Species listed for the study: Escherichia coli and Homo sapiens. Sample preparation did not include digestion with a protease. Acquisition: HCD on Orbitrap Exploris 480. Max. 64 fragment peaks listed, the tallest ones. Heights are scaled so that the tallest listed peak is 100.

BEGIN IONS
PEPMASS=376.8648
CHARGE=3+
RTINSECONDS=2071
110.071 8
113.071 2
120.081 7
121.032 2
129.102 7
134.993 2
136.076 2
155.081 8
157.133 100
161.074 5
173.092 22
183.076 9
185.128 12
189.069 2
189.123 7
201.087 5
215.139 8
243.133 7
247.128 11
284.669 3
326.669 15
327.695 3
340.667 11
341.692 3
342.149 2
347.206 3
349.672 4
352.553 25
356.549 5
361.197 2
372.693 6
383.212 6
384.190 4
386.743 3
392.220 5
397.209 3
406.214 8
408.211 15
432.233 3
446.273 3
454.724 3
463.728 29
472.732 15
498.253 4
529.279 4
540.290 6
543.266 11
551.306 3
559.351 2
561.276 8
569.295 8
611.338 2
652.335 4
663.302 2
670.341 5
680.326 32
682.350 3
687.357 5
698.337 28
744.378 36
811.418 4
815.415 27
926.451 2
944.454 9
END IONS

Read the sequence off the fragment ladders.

Precursor m/z 376.8648, charge 3+, neutral mass 1127.573 Da.

Reading from the C-terminal end, the y series starts at water plus a proton (19.018):
y2 247.128: +228.110 = a mass that would fit D + L/I, or E + V, or M + P
y3 384.190: +137.062 = H
y4 540.290: +156.100 = R
y5 687.357: +147.067 = F
y6 744.378: +57.021 = G
y7 815.415: +71.037 = A
y8 944.454: +129.039 = E
Step from the final y ion to the whole peptide (MH+): 184.13 = a mass that would fit A + L/I

From these steps alone: (184.13 Da)EAGFRH(228.110 Da).

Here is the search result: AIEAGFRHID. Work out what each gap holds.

AI accounts for the 184.13 gap (calc. 184.121).
ID accounts for the 228.110 gap (calc. 228.111).
Peptide mass: 1127.572 Da (calculated).

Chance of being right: 99%
Peaks accounted for: immonium H at 110.071; immonium F at 120.081; a(2) at 157.133; EA-CO internal at 173.092; EA-H2O internal at 183.076; b(2) at 185.128; EA internal at 201.087; IE-CO internal at 215.139; IE internal at 243.133; y(2) at 247.128; GFR internal at 361.197; y(6)(2+) at 372.693; y(3) at 384.190; y(7)(2+) at 408.211; AGFR internal at 432.233; y(8)-H2O(2+) at 463.728; y(8)(2+) at 472.732; GFRH internal at 498.253; y(9)(2+) at 529.279; y(4) at 540.290; y(5) at 687.357; y(6) at 744.378; y(7) at 815.415; y(8)-H2O at 926.451; y(8) at 944.454